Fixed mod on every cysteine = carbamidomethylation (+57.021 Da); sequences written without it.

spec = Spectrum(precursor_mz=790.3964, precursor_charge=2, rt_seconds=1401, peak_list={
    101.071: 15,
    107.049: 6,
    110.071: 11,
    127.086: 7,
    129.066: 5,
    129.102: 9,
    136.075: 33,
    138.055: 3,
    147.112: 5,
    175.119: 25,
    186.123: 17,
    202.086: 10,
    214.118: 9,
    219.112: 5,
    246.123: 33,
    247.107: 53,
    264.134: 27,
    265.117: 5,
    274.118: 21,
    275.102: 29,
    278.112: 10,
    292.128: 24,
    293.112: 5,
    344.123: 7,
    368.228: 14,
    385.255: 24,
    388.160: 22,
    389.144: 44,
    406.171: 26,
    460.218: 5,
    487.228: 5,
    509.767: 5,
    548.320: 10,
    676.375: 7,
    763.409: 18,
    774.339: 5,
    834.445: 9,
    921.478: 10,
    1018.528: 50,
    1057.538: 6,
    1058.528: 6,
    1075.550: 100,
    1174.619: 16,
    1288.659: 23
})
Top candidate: QYNVGPSASQYPLR
Conf.: 0.99
Mods: none; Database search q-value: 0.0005
Peak assignments:
y1: 175.119
y3: 385.255
y4: 548.320
y5: 676.375
y6: 763.409
y7: 834.445
y8: 921.478
y9: 1018.528
y9++: 509.767
y10: 1075.550
y11: 1174.619
y12: 1288.659
b2: 292.128
b3: 406.171
y3-NH3: 368.228
y10-H2O: 1057.538
y10-NH3: 1058.528
b2-H2O: 274.118
b2-NH3: 275.102
b3-H2O: 388.160
b3-NH3: 389.144
b4-H2O: 487.228
a1: 101.071
a2: 264.134
internal-NV-CO: 186.123
internal-NV: 214.118
internal-YN: 278.112
imm. Y: 136.075

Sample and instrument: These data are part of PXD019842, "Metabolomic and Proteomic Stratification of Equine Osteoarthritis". Material from Equus caballus was analysed. Experimental condition: material: synovial fluid; extract: ProteoMiner depleted. The enzyme used for digestion was trypsin. The peptides were measured on Q Exactive.